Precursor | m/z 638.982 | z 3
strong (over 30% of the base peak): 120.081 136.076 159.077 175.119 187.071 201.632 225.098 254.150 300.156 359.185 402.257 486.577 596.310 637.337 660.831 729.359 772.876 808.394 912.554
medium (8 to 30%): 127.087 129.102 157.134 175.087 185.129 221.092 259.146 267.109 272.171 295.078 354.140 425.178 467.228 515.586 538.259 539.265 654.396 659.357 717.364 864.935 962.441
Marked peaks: y1 +R = 175.119; y3 +AR = 402.257; y3++ = 201.632; y4++ +D = 259.146; y6 +AE = 717.364; y6++ = 359.185; y10++ = 596.310; y11++ +E = 660.831; y12++ +H = 729.359; y13++ +S = 772.876; y14++ +A = 808.394; y14+++ = 539.265; y15++ +L = 864.935; b2 +DA = 187.071; b3 +L = 300.156; y8-NH3 = 962.441; a2 = 159.077; int AL-CO = 157.134; int AL = 185.129; int SH = 225.098; int HE = 267.109; int SHE = 354.140; int ASHE = 425.178; int SHEL = 467.228; imm(F) = 120.081
Shortlist:
#1 DALASHELVFDAEDARR 0.99
Calculated mass: 1913.9232 Da
Share of listed intensity explained: 73%
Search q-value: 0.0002
From protein: 4,5-dihydroxyphthalate dehydrogenase (PTSG_02450, F2U286)
Stretches of unproven order: D1-A2, L8-D11, A12-E13, A15-R16

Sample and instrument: Digestion protease: trypsin.